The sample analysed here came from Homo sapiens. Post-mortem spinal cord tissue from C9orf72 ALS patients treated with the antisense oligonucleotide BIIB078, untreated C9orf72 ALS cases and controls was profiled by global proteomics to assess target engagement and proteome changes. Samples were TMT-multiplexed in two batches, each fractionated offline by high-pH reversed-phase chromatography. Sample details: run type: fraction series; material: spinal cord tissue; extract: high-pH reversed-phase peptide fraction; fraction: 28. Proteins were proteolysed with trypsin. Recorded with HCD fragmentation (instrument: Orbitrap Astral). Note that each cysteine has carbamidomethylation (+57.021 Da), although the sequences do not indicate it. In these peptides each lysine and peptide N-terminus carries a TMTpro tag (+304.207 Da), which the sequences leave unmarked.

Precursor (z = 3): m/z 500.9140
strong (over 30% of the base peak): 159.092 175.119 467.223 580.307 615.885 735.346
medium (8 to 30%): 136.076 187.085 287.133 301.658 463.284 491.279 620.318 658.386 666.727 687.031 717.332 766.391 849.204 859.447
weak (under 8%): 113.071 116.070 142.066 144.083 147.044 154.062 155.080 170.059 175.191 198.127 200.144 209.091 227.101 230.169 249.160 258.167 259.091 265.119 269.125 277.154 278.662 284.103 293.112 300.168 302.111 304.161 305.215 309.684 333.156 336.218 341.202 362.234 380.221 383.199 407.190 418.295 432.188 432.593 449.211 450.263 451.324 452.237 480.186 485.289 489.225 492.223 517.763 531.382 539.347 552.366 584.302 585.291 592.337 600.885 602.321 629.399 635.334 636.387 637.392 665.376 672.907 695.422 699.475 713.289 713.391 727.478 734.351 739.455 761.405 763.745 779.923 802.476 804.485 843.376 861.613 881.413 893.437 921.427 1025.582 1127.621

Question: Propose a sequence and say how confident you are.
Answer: GEEDWLYER [99%]

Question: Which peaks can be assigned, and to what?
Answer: 136.076 -> immonium Y, 159.092 -> immonium W, 175.119 -> y1, 249.160 -> int(LY-CO), 259.091 -> int(EE), 265.119 -> int(YE-CO), 277.154 -> int(LY), 287.133 -> y2-NH3, 293.112 -> int(YE), 300.168 -> int(WL), 302.111 -> int(DW), 304.161 -> y2, 305.215 -> whole tag, 362.234 -> b1, 449.211 -> y3-H2O, 463.284 -> a2, 467.223 -> y3, 491.279 -> b2, 580.307 -> y4, 620.318 -> b3, 717.332 -> b4-H2O, 735.346 -> b4, 766.391 -> y5, 881.413 -> y6, 921.427 -> b5

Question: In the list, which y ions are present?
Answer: y1, y2, y3, y4, y5 and y6.